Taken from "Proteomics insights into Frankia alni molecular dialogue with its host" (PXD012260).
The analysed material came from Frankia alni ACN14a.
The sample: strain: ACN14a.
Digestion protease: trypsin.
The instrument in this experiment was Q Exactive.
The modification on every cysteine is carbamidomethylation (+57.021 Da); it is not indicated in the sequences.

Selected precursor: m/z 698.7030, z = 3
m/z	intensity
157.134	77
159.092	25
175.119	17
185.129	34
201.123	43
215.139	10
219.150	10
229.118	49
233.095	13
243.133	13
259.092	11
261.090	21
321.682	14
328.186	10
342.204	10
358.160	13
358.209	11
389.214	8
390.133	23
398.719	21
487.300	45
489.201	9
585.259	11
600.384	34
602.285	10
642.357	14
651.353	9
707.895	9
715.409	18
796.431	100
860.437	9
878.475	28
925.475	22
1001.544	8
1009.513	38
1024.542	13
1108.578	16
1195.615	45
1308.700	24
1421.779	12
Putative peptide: AIMEEVLLSVMYDIPSRK
Certainty: very strong
Other possibilities: n/a
Modifications: none | Error: -1.4 ppm | Intensity explained: 64% | Source protein: ATP-dependent Clp protease ATP-binding subunit ClpX (clpX, Q0RPH1) | Position in protein: 378-395 | Residues whose order the peaks leave open: A1-I2, M3-V6, P15-K18
Marked peaks:
157.134,a2
185.129,b2
201.123,int. LS
229.118,int. EV
233.095,int. ME-CO
259.092,int. EE
261.090,int. ME
342.204,int. EVL
358.160,int. EEV
358.209,y6++
390.133,int. MEE
487.300,y4
489.201,int. MEEV
600.384,y5
715.409,y6
878.475,y7
1009.513,y8
1108.578,y9
1195.615,y10
1308.700,y11
1421.779,y12